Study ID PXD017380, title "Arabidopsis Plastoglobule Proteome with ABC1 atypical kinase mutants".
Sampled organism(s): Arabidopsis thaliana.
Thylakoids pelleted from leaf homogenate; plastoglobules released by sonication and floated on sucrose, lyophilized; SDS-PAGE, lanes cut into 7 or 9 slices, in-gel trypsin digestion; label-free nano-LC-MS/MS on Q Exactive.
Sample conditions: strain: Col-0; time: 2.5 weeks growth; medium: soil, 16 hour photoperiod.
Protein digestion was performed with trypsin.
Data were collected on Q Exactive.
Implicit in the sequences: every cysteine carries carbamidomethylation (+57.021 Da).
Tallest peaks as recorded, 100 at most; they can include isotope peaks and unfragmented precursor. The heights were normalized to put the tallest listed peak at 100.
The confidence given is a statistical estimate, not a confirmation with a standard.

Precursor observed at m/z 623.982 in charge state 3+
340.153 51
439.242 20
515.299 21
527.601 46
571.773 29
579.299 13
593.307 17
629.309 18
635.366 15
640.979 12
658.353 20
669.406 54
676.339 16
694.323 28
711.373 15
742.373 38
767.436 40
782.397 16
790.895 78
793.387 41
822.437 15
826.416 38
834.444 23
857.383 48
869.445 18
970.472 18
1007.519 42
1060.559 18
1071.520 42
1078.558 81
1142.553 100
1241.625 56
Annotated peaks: [(579.30, "y4"), (694.32, "y5"), (857.38, "y6"), (970.47, "y7"), (1071.52, "y8"), (1142.55, "y9"), (571.77, "y9^2"), (1241.63, "y10"), (742.37, "y12^2"), (790.90, "y13^2"), (527.60, "y13^3"), (826.42, "y14^2"), (629.31, "b6"), (515.30, "y4-64"), (793.39, "y6-64"), (1007.52, "y8-64"), (1078.56, "y9-64"), (676.34, "y11-18^2"), (782.40, "b8-17")]
Peptide: FAAPNQVATIYDM[Oxidation]KER (prob. 0.99)
Modified residues: oxidation on M13
Formula: C82H128N22O26S
Calculated monoisotopic mass: 1868.9091 Da
Intensity explained: 71%
Bonds covered: 10 of 15
Order not shown by the fragments: F1-A2, N5-Q6, M13-R16